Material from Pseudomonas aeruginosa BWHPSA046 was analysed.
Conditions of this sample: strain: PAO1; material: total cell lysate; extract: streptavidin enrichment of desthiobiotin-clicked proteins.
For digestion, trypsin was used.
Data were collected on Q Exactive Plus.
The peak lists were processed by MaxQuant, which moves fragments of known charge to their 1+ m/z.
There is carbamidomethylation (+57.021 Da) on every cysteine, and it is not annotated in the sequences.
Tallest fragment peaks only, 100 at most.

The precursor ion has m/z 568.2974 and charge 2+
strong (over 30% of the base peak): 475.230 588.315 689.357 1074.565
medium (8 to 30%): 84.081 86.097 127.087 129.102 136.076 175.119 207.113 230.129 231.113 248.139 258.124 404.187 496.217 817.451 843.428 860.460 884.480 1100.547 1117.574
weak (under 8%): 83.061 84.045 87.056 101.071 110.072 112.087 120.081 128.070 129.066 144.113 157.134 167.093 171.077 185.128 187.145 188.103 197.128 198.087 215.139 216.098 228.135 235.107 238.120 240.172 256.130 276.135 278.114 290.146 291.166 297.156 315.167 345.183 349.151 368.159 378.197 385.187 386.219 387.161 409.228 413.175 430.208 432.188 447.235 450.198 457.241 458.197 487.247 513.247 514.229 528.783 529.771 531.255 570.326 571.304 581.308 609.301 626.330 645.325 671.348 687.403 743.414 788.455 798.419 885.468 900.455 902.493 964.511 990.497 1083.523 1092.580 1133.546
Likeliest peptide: QFK[Carbamyl]TLANDR
Estimated confidence: 90%
Modified residues: carbamylation on K3 | Elemental formula: C48H78N16O16 | Calculated monoisotopic mass: 1134.5782 Da | Cleavages seen: 7 of 8 | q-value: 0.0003 | Observed mass: 1134.580 Da
Identified fragments: immonium Q-NH3 (84.045) | immonium L/I (86.097) | immonium N (87.056) | a1 (101.071) | immonium R-NH3 (112.087) | immonium F (120.081) | y1 (175.119) | y4^2 (238.120) | a2 (248.139) | b2-H2O (258.124) | b2 (276.135) | y2 (290.146) | y6^2 (345.183) | y3-NH3 (387.161) | y3 (404.187) | b3-NH3 (430.208) | b3 (447.235) | y4-NH3 (458.197) | y4 (475.230) | b4-NH3 (531.255) | y5 (588.315) | y6-H2O (671.348) | y6 (689.357) | y7-NH3 (843.428) | y7 (860.460) | y8-NH3 (990.497)